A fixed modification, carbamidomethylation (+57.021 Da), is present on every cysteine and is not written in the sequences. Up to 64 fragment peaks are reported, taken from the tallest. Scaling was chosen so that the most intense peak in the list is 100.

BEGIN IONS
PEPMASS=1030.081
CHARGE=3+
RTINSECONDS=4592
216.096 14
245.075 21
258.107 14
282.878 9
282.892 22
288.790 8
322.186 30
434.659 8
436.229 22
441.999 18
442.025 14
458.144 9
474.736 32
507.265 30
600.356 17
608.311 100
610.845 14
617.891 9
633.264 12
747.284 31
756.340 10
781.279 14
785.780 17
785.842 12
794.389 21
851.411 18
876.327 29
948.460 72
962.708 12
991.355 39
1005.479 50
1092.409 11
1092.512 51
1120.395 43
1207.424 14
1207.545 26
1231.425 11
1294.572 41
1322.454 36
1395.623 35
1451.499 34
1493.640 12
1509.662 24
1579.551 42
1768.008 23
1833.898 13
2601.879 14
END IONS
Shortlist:
#1 DRGSESDEDESDEQNTSDSGPGWTANFR (99%)
Molecular formula: C122H178N38O57
Theoretical neutral mass: 3087.2198 Da
Intensity explained: 76%
Protein match: Protein phosphatase 6, regulatory subunit 2a (PPP6R2, A0A671Y9Z8)
Measured neutral mass: 3087.221 Da
Residues the ladder does not order: D1-D7, F27-R28
Assigned peaks:
| m/z | ion |
|---|---|
| 322.186 | y2 |
| 436.229 | y3 |
| 507.265 | y4 |
| 608.311 | y5 |
| 794.389 | y6 |
| 851.411 | y7 |
| 948.460 | y8 |
| 474.736 | y8++ |
| 1005.479 | y9 |
| 1092.512 | y10 |
| 1207.545 | y11 |
| 1294.572 | y12 |
| 1395.623 | y13 |
| 1509.662 | y14 |
| 747.284 | b7 |
| 876.327 | b8 |
| 991.355 | b9 |
| 1120.395 | b10 |
| 1207.424 | b11 |
| 1322.454 | b12 |
| 1451.499 | b13 |
| 1579.551 | b14 |
| 781.279 | b14-H2O++ |
| 216.096 | NT internal |
| 245.075 | DE internal |
| 258.107 | EQ internal |

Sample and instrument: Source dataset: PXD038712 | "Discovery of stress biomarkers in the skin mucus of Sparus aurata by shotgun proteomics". Organism(s): Sparus aurata. Conditions of this sample: material: skin mucus; treatment: hypoxia. Proteolysis was carried out with trypsin. Data were collected on Q Exactive.